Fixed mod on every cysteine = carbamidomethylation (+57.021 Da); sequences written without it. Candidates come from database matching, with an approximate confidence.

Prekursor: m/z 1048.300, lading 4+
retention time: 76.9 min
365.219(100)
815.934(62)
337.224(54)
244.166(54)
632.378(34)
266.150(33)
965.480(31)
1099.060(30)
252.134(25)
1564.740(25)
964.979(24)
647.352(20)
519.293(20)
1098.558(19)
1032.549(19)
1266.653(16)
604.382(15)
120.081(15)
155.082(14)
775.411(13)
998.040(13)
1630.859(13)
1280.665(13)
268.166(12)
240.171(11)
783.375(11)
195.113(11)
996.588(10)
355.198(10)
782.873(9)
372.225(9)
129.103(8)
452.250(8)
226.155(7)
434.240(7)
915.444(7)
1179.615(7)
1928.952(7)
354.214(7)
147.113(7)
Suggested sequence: MEGLFRHNPYTAFPPAVPGLPPGLPPAVSFGSLQGAFQPK
Confidence: strong
Calculated monoisotopic mass: 4189.1612 Da
Backbone bonds with an ion: 14 of 39
Organism: Homo sapiens
Peak annotations: 120.081 = F immonium, 129.103 = y1-H2O, 147.113 = y1, 155.082 = internal PG, 195.113 = internal PP, 226.155 = y2-H2O, 244.166 = y2, 252.134 = internal PPG, 266.150 = internal PPA, 268.166 = internal PAV, 354.214 = y3-H2O, 355.198 = y3-NH3, 365.219 = internal PPAV, 372.225 = y3, 452.250 = internal PPAVS, 519.293 = y4, 647.352 = y6, 775.411 = y7, 782.873 = b13 2+, 783.375 = b13 2+ M+1, 815.934 = y16 2+, 915.444 = b16 2+, 964.979 = b17 2+, 965.480 = b17 2+ M+1, 998.040 = y20 2+, 1032.549 = y10, 1098.558 = b20 2+, 1099.060 = b20 2+ M+1, 1179.615 = y11, 1266.653 = y12, 1280.665 = b24 2+, 1564.740 = b13, 1630.859 = y16, 1928.952 = b17

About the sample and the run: Sample origin: Homo sapiens. Sample details: material: cells; method: Q Exactive LC-MS/MS. Peptides were fragmented with HCD.